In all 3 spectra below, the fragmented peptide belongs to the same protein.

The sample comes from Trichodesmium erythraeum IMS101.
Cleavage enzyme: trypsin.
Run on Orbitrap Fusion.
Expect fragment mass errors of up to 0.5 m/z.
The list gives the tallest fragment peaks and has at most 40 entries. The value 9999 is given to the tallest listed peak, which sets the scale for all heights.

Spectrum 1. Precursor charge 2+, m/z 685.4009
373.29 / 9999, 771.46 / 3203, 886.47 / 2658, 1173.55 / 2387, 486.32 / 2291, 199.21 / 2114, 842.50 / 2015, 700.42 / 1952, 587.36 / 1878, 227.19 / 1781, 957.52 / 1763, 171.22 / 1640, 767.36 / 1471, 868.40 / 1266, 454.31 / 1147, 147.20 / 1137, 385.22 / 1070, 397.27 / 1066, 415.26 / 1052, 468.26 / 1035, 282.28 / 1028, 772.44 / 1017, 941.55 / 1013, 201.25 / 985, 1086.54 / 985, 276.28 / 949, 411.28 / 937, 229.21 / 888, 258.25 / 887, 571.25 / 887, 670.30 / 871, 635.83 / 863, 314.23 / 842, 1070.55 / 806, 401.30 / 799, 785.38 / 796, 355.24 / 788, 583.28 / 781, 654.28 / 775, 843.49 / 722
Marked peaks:
* 771.46 = y7
* 842.50 = y8
* 767.36 = b8
* 147.20 = y1
* 282.28 = b3-H2O
* 772.44 = y7 M+1
* 941.55 = y9
* 201.25 = b2
* 411.28 = b4-H2O
* 1070.55 = y10
* 401.30 = a4
* 843.49 = y8 M+1
ID: ISVEVAPALETIK, confident

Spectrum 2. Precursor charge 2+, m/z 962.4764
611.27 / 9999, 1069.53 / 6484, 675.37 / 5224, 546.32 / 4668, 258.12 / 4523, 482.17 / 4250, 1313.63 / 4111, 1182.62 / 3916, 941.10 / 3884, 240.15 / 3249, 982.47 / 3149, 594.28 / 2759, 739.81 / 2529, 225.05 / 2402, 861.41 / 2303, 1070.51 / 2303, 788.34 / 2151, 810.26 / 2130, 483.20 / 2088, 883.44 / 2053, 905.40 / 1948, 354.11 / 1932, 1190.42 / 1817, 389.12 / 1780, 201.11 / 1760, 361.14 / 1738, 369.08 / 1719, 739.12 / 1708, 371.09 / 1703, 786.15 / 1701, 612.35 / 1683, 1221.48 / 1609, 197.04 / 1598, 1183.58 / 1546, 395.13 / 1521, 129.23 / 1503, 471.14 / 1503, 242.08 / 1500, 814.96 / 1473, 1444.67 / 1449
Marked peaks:
* 611.27 = b5
* 1069.53 = y10
* 675.37 = y6
* 546.32 = y5
* 482.17 = b4
* 1313.63 = y12
* 1182.62 = y11
* 982.47 = y9
* 594.28 = b5-NH3
* 225.05 = b2
* 1070.51 = y10 M+1
* 788.34 = y7
* 354.11 = b3
* 361.14 = y3
* 786.15 = y14^2+
* 612.35 = b5 M+1
* 197.04 = a2
* 1183.58 = y11 M+1
* 242.08 = y2-H2O
ID: (pyro)-QLEQEMLSGHIEGQTLK, confident

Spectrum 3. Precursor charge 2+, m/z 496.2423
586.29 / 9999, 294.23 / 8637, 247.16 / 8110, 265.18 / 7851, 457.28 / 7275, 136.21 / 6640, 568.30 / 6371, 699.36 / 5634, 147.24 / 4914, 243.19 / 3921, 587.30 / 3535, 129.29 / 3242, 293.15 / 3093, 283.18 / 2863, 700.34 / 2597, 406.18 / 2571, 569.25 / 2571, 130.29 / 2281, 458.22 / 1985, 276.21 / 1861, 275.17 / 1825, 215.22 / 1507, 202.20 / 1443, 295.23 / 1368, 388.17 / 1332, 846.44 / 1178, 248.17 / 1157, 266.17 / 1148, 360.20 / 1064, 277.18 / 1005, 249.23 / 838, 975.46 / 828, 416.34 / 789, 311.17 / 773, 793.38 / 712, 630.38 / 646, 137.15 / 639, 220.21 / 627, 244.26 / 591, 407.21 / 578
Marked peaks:
* 586.29 = y4
* 294.23 = y2
* 265.18 = a2
* 457.28 = y3
* 136.21 = immonium Y
* 699.36 = y5
* 147.24 = y1
* 587.30 = y4 M+1
* 293.15 = b2
* 700.34 = y5 M+1
* 406.18 = b3
* 458.22 = y3 M+1
* 276.21 = y2-H2O
* 275.17 = b2-H2O
* 388.17 = b3-H2O
* 407.21 = b3 M+1
ID: EYIEYFK, confident

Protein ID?
Caffeoyl-CoA O-methyltransferase (Tery_2976, Q110E0).

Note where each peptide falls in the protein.
QLEQEMLSGHIEGQTLK (92-108), ISVEVAPALETIK (169-181), EYIEYFK (201-207).

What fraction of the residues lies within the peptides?
Coverage 13% (37/276 residues).